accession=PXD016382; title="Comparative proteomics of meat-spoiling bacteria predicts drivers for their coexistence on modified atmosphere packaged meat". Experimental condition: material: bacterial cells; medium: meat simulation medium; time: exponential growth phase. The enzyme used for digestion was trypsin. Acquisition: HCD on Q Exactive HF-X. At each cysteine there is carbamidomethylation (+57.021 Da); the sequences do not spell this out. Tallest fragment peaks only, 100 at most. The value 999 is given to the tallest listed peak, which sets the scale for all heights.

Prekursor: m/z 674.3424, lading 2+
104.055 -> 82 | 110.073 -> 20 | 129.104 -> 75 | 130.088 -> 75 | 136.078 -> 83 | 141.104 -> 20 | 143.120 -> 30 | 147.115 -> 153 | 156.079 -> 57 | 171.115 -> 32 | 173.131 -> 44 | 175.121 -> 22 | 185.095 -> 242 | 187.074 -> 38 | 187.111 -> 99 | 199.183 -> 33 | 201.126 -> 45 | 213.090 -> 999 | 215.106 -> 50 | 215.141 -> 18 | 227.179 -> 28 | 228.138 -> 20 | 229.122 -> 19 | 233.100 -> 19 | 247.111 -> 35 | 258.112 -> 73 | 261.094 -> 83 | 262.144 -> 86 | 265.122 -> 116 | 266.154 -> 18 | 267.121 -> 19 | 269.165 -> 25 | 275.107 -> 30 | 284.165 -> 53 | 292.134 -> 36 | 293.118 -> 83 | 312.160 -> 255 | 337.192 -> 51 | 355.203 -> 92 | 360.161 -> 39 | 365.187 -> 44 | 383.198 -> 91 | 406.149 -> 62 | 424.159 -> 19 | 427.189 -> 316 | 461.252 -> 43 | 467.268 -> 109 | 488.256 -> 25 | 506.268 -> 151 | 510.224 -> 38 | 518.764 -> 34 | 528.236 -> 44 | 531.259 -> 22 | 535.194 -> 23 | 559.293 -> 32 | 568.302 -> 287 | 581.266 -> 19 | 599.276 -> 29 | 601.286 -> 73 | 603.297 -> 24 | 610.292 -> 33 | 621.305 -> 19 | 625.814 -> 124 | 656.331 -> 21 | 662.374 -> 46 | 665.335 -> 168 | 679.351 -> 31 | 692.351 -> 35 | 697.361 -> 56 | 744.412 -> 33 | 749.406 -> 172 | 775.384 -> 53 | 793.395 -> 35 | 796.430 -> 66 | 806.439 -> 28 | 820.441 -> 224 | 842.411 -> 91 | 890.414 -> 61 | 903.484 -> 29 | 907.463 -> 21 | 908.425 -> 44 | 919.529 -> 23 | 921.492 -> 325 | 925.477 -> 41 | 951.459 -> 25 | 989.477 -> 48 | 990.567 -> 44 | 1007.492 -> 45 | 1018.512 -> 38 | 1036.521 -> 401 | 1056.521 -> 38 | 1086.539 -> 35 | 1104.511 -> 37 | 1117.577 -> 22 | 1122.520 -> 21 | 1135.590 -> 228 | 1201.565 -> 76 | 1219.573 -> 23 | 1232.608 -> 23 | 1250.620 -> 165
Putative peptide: PDVDTASRPFDK
ID confidence: confident, 99%
Close rivals: none close
Modified residues: none | Chemical formula: C58H90N16O21 | Share of listed intensity explained: 68% | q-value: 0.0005 | Taxon: Brochothrix thermosphacta | Neutral mass: 1346.670 Da
Peak labels: [(129.104, "y1-H2O"), (130.088, "y1-NH3"), (147.115, "y1"), (185.095, "a2"), (187.111, "int DV-CO"), (213.090, "b2"), (215.106, "int DV"), (262.144, "y2"), (284.165, "a3"), (312.160, "b3"), (360.161, "int PFD"), (427.189, "b4"), (461.252, "y8++"), (488.256, "y4-H2O"), (506.268, "y4"), (510.224, "b5-H2O"), (518.764, "y9++"), (528.236, "b5"), (559.293, "y10-H2O++"), (568.302, "y10++"), (581.266, "b6-H2O"), (599.276, "b6"), (601.286, "b11++"), (625.814, "y11++"), (662.374, "y5"), (665.335, "prec-H2O++"), (749.406, "y6"), (820.441, "y7"), (842.411, "b8"), (903.484, "y8-H2O"), (921.492, "y8"), (1018.512, "y9-H2O"), (1036.521, "y9"), (1086.539, "b10"), (1117.577, "y10-H2O"), (1135.590, "y10"), (1201.565, "b11"), (1232.608, "y11-H2O"), (1250.620, "y11")]